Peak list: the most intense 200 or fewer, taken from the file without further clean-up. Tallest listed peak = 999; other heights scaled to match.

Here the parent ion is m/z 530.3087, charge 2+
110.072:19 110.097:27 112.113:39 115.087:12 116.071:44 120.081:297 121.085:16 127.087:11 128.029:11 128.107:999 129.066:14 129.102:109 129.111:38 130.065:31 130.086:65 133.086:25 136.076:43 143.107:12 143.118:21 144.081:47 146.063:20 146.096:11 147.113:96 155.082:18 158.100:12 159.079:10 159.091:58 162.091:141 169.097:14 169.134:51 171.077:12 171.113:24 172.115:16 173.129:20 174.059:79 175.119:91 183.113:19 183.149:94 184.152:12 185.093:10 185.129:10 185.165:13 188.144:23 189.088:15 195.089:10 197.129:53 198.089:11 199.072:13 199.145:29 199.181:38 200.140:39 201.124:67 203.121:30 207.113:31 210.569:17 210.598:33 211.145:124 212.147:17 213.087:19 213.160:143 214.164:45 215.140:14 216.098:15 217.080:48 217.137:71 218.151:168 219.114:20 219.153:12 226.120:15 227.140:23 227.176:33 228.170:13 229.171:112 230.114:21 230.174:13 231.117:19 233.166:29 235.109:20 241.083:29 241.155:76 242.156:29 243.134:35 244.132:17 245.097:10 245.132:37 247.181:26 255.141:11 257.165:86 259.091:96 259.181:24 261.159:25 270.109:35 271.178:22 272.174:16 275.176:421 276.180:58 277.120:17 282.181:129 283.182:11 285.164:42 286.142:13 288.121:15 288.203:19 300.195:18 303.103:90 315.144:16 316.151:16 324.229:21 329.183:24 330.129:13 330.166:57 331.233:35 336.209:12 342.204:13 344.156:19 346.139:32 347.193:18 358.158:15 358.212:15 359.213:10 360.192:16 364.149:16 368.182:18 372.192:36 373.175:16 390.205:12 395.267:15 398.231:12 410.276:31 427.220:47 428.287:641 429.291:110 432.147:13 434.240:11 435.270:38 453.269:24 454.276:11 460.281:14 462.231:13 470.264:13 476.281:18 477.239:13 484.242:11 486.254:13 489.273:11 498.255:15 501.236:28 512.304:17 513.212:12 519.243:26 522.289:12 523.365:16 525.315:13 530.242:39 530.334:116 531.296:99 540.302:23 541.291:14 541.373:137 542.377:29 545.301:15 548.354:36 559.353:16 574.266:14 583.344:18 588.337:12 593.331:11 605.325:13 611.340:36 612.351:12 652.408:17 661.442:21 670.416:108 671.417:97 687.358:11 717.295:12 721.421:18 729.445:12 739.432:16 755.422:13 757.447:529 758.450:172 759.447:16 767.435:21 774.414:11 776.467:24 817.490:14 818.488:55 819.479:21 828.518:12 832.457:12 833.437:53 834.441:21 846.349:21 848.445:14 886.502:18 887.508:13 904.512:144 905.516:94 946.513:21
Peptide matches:
  IEVLKSENK [0.60]
  LSKIVENEK [0.05]
More than one peptide fits the precursor and some of the fragments.
Assignments, taking the likeliest candidate:
m/z 129.102: y1-H2O
m/z 130.086: y1-NH3
m/z 147.113: y1
m/z 215.140: a2
m/z 230.114: y4-H2O++
m/z 243.134: b2
m/z 244.132: y2-NH3
m/z 261.159: y2
m/z 342.204: b3
m/z 372.192: y3-H2O
m/z 373.175: y3-NH3
m/z 390.205: y3
m/z 477.239: y4
m/z 605.325: y5
m/z 652.408: b6-H2O
m/z 670.416: b6
m/z 671.417: b6 13C
m/z 817.490: y7
m/z 946.513: y8

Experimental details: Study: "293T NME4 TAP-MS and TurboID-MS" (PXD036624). Sample organism: Homo sapiens. The peptides result from digestion with trypsin. Mass spectrometer: Q Exactive HF. Fragmentation method: HCD.